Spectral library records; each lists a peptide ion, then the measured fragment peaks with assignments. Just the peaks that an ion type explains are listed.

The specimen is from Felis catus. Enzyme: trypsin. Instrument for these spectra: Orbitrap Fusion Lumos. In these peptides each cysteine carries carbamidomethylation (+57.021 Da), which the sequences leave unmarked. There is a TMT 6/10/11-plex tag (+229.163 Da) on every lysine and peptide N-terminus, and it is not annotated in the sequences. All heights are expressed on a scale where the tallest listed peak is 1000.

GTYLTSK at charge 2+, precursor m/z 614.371
230.17 = 1000 <tag ion>;
259.20 = 72 <a1>;
287.19 = 262 <b1>;
360.24 = 123 <a2>;
376.28 = 350 <y1>;
388.24 = 317 <b2>;
463.31 = 438 <y2>;
523.31 = 146 <a3>;
551.30 = 582 <b3>;
564.36 = 609 <y3>;
605.37 = 354 <p-18^2+>;
636.39 = 148 <a4>;
664.39 = 531 <b4>;
677.44 = 398 <y4>;
765.43 = 388 <b5>;
834.45 = 58 <b6-18>;
840.50 = 264 <y5>;
852.46 = 137 <b6>;
941.55 = 148 <y6>
How sure: secure, 99%